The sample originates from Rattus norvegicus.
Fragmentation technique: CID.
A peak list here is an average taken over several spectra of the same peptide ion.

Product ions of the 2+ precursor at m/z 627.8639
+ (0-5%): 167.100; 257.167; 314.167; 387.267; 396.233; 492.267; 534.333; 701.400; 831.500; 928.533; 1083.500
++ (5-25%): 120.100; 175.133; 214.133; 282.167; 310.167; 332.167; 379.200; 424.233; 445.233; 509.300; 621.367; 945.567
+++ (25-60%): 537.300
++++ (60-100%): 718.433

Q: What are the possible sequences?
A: Q[-17.0265]VVNIPSFIVR (near certain)

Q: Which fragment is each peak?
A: 257.167 = y2-17; 310.167 = b3; 387.267 = y3; 509.300 = a5; 534.333 = y4; 537.300 = b5; 621.367 = y5; 701.400 = y6-17; 718.433 = y6; 831.500 = y7; 928.533 = y8-17; 945.567 = y8